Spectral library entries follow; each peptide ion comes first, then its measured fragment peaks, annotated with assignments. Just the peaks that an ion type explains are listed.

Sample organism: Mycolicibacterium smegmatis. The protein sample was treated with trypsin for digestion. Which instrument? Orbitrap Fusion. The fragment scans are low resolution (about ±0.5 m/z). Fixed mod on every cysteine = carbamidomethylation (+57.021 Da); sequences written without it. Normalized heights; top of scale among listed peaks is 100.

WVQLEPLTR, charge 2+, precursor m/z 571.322
- 175.13 (rel. int. 30) "y1+"
- 258.17 (rel. int. 100) "a2+"
- 269.18 (rel. int. 15) "b2-NH3+"
- 286.16 (rel. int. 25) "b2+"
- 414.27 (rel. int. 15) "b3+"
- 469.29 (rel. int. 18) "y4-NH3+ or y8-H2O++"
- 486.31 (rel. int. 91) "y4+"
- 487.36 (rel. int. 25) "y4+ 13C"
- 615.41 (rel. int. 34) "y5+"
- 616.43 (rel. int. 11) "y5+ 13C"
- 728.41 (rel. int. 55) "y6+"
- 729.41 (rel. int. 25) "y6+ 13C"
- 838.53 (rel. int. 14) "y7-H2O+ or a7+"
- 839.46 (rel. int. 25) "y7-NH3+"
- 840.50 (rel. int. 13) "y7-NH3+ 13C"
- 856.52 (rel. int. 89) "y7+"
- 857.52 (rel. int. 52) "y7+ 13C"
- 955.61 (rel. int. 29) "y8+"
- 956.60 (rel. int. 12) "y8+ 13C"
Assignment confidence: secure, 99%